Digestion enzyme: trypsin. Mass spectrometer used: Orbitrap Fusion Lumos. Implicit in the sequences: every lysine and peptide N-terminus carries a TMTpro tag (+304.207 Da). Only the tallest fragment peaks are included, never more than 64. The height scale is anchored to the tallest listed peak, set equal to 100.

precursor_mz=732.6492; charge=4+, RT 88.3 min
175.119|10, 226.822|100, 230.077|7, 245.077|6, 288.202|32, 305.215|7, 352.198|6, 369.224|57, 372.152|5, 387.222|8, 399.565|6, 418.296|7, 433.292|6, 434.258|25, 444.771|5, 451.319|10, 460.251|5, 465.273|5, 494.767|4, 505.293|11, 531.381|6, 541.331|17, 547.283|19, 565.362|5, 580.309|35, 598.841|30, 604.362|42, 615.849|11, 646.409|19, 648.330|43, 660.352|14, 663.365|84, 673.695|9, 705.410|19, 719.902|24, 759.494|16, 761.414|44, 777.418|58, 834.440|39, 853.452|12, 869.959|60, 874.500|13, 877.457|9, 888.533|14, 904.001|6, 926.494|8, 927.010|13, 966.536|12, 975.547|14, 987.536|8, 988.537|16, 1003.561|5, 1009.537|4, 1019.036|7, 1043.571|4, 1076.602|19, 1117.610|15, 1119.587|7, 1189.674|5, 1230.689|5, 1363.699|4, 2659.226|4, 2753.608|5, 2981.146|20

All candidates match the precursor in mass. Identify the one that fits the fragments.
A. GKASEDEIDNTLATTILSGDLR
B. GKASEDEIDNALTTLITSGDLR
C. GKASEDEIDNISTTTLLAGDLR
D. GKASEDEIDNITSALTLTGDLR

B, that is, GKASEDEIDNALTTLITSGDLR. b and y ions matched in the spectrum: 14 for A, 19 for B, 10 for C and 11 for D.

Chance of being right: 99%
Annotated peaks:
175.119 y1
230.077 internal DN
245.077 internal ED
288.202 y2
305.215 intact tag
387.222 internal ALTT
433.292 b3^2
460.251 y4
541.331 b5^2
547.283 y5
598.841 b6^2
648.330 y6
663.365 b7^2
719.902 b8^2
761.414 y7
777.418 b9^2
834.440 b10^2
869.959 b11^2
874.500 y8
926.494 b12^2
975.547 y9
1019.036 b14-NH3^2
1076.602 y10
1189.674 y11
Probably mixed in: IIDLEDNLLDQQIPPR (3+), giving y3 369.224, b2 531.381, b3 646.409, b4 759.494, y7 853.452, b5 888.533, y8 966.536, b6 1003.561, b7 1117.610, b8 1230.689